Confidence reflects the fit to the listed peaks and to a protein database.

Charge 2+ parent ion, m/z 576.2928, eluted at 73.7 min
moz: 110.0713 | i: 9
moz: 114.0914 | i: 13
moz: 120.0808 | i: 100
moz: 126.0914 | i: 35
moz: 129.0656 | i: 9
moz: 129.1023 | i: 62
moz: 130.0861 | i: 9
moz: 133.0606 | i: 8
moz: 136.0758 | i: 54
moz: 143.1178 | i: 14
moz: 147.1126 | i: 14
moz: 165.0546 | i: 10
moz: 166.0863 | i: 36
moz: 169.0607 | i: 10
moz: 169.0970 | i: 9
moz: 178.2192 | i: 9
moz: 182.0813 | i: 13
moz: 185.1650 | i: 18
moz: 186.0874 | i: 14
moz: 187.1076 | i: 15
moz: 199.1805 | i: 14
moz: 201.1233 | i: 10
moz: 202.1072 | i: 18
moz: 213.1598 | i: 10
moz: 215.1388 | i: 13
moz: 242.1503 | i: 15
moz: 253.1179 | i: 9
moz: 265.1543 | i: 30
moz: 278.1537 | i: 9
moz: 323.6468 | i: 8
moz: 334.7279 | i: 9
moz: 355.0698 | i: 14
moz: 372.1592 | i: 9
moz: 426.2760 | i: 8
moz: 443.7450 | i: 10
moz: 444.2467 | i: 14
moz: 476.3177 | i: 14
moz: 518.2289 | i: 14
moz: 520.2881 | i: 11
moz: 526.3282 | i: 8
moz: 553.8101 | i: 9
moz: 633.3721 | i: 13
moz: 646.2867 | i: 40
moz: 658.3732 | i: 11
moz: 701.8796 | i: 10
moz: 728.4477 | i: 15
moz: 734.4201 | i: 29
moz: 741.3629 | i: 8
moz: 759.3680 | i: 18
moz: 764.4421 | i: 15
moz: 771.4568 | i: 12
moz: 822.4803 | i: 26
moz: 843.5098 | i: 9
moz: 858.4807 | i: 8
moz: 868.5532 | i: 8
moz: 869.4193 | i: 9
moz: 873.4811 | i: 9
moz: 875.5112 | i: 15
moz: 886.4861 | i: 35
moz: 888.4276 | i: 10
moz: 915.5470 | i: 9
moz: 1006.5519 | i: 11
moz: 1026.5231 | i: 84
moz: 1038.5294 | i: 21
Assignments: y2+ (265.1543) | b4+ (518.2289) | b5+ (646.2867) | b6+ (759.3680) | y7-H2O+ (858.4807) | b3-NH3+ (372.1592) | b6-H2O+ (741.3629) | b7-H2O+ (869.4193) | immonium F (120.0808)
Plausible peptides:
  QM(ox)IEQIQFV (confidence 95%)
Precursor mass error: +1.6 ppm
Share of listed intensity explained: 21%
From protein: Hepatocyte nuclear factor 4-gamma (HNF4G, Q14541)
Species: Homo sapiens
Precursor neutral mass: 1150.571 Da
Residues the ladder does not order: Q1-E4, F8-V9

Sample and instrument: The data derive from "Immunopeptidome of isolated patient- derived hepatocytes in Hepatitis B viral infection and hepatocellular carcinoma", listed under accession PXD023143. The sample was obtained from Homo sapiens. Recorded for this sample: extract: HLA-I bound peptides (immunoprecipitation). A protease was not used on the sample before the peptides were measured. Spectra from Orbitrap Fusion Lumos, fragmentation method HCD.